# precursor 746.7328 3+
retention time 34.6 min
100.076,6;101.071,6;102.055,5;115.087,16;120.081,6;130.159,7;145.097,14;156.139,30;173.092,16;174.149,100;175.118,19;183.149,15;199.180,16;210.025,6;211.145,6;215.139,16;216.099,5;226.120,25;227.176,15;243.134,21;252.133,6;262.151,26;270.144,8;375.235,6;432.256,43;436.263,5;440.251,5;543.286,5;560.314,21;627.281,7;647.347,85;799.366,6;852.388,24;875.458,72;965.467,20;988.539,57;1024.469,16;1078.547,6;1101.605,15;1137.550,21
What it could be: {"ATPLAD(-h2o)M(ox)TPQLLLEVSQGLSR": "likely, 70%", "ATPLADM(ox)T(-h2o)PQLLLEVSQGLSR": "long shot, 10%"}
These differ only in where the modification sits.
Explained peaks for the leading candidate:
175.118 y1
262.151 y2
375.235 y3
432.256 y4
560.314 y5
647.347 y6
875.458 y8
988.539 y9
173.092 b2
270.144 b3
799.366 b8
1024.469 b10
1137.550 b11
543.286 y5-NH3
252.133 b3-H2O
145.097 a2
183.149 internal-PL-CO
199.180 internal-LL-CO
211.145 internal-PL
215.139 internal-LE-CO
216.099 internal-SQ
226.120 internal-PQ
227.176 internal-LL
243.134 internal-LE
440.251 internal-TPQL
627.281 internal-PLAD(-h2o)M(ox)T
101.071 immonium Q
102.055 immonium E

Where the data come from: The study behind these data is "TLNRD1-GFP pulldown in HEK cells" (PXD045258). In terms of species, the sample is from Homo sapiens. Sample conditions: strain: HEK293T; material: cell lysate; genotype: transient expression of GFP-TLNRD1; treatment: GFP-TLNRD1 bait; medium: DMEM with 10% fetal bovine serum; extract: GFP-Trap pulldown. Cleaved with trypsin. The instrument in this experiment was Orbitrap Fusion Lumos; ions were fragmented by HCD.